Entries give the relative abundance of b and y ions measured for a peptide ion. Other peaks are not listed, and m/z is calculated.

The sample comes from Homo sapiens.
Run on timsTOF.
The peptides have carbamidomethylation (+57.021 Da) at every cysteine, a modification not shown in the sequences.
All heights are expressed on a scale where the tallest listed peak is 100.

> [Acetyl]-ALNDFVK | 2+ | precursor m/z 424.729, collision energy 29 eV
```
246.181 7% <y2>
341.182 29% <b3>
393.250 27% <y3>
456.209 100% <b4>
508.277 15% <y4>
603.277 41% <b5>
622.320 22% <y5>
702.346 16% <b6>
```

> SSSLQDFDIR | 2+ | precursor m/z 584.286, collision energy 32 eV
```
288.203 31% <y2>
375.187 39% <b4>
550.298 24% <y4>
665.325 100% <y5>
793.384 87% <y6>
906.468 21% <y7>
993.500 35% <y8>
1080.532 15% <y9>
```

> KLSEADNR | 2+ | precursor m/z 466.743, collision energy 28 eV
```
289.162 78% <y2>
404.189 36% <y3>
475.226 31% <y4>
604.269 34% <y5>
644.325 13% <b6>
691.301 100% <y6>
758.368 42% <b7>
804.385 50% <y7>
```

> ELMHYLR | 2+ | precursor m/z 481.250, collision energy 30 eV
```
243.134 47% <b2>
288.203 46% <y2>
451.266 51% <y3>
511.233 69% <b4>
588.325 93% <y4>
719.366 100% <y5>
832.450 16% <y6>
```

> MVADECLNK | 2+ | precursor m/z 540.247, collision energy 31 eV
```
231.116 20% <b2>
261.156 26% <y2>
374.240 25% <y3>
534.270 46% <y4>
663.313 16% <y5>
778.340 29% <y6>
819.338 37% <b7>
849.377 100% <y7>
948.445 45% <y8>
```

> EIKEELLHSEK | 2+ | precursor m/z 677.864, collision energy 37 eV
```
276.155 46% <y2>
363.187 43% <y3>
500.246 40% <y4>
500.271 99% <b4>
613.330 41% <y5>
629.314 14% <b5>
726.414 19% <y6>
742.398 21% <b6>
855.457 68% <y7>
855.482 23% <b7>
984.500 100% <y8>
992.541 7% <b8>
1112.595 37% <y9>
```

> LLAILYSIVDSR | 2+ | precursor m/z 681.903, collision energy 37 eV
```
227.175 49% <b2>
262.151 32% <y2>
298.213 66% <b3>
377.178 15% <y3>
411.297 11% <b4>
476.246 33% <y4>
524.381 26% <b5>
589.330 49% <y5>
676.362 57% <y6>
687.444 34% <b6>
839.426 70% <y7>
952.510 100% <y8>
1065.594 27% <y9>
1136.631 24% <y10>
1249.715 18% <y11>
```

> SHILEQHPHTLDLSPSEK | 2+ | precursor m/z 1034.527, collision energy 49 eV
```
338.182 58% <b3>
460.240 100% <y4>
547.272 62% <y5>
580.309 99% <b5>
660.356 33% <y6>
708.367 53% <b6>
775.383 54% <y7>
845.426 79% <b7>
942.479 35% <b8>
989.515 71% <y9>
1180.586 98% <b10>
1223.627 73% <y11>
1488.744 31% <y13>
```